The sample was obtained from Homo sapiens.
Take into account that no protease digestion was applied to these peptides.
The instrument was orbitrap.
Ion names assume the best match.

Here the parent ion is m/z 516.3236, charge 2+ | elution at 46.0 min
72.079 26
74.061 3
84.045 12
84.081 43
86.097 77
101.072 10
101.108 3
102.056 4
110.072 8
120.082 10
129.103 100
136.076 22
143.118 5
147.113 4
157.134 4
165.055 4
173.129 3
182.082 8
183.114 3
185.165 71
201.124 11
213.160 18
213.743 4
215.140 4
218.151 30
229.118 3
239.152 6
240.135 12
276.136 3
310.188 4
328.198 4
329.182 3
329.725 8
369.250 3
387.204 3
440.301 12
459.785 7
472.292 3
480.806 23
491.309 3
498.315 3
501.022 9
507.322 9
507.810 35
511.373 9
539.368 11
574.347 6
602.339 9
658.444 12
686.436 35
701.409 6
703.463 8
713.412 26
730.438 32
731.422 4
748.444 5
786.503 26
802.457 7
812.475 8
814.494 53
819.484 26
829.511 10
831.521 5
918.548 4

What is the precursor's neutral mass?
1030.633 Da, calculated as (m/z − 1.00728) × 2.

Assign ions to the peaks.
  218.151 y2
  748.444 y6
  819.484 y7
  918.548 y8
  459.785 y8^2+
  213.160 b2
  440.301 b4
  539.368 b5
  686.436 b6
  814.494 b7
  201.124 y2-NH3
  328.198 y3-H2O
  329.182 y3-NH3
  731.422 y6-NH3
  802.457 y7-NH3
  185.165 a2
  511.373 a5
  658.444 a6
  786.503 a7
  507.322 prec-H2O^2+
  507.810 prec-NH3^2+
  276.136 internal-FQ
  72.079 immonium V
  84.045 immonium Q-NH3
  84.081 immonium K-NH3
  86.097 immonium L/I
  101.072 immonium Q
  101.108 immonium K
  120.082 immonium F

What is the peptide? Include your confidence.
{"LVARVFQKA": "high, 99%"}

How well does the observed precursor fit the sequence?
The theoretical value, m/z 516.3217, yields a relative error of +3.8 ppm.